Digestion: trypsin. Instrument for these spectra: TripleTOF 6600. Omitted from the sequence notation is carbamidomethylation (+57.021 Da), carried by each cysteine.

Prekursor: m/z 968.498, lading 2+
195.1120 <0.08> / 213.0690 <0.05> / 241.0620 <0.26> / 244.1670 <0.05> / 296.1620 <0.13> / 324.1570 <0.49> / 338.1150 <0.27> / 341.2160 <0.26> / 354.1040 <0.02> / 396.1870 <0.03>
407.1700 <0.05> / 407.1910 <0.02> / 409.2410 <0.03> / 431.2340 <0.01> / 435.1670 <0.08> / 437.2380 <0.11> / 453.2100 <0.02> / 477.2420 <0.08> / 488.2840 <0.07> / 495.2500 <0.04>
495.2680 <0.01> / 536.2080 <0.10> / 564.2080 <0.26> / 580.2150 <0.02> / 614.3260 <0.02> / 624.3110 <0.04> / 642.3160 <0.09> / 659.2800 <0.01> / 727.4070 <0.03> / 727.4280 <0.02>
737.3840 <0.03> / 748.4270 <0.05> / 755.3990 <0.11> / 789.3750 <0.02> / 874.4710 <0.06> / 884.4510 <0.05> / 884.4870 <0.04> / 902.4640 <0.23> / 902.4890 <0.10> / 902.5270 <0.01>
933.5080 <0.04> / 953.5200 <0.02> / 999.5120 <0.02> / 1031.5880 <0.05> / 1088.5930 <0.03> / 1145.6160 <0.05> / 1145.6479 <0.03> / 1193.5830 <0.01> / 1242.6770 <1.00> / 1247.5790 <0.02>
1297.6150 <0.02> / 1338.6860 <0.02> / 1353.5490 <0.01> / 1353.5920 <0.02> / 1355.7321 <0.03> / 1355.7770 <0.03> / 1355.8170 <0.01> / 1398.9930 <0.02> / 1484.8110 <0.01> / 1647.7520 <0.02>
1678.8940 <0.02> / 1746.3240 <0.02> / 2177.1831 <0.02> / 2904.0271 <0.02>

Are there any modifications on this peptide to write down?
Nope.

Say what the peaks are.
1242.6770,y12
341.2160,y3
437.2380,internal PPEL
488.2840,y4
244.1670,y2
1031.5880,y9
748.4270,y6
495.2500,internal PGGPSV
1088.5930,y10
1145.6479,y11
1355.7770,y13
396.1870,internal PGGPS
1678.8940,y16
1484.8110,y14

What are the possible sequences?
* CPPPELPGGPSVFIFPPK - secure, 99%

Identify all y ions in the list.
y2, y3, y4, y6, y9, y10, y11, y12, y13, y14 and y16.

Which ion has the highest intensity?
The m/z 1242.6770 peak is y12, meaning the last 12 residues (PGGPSVFIFPPK), charge 1+.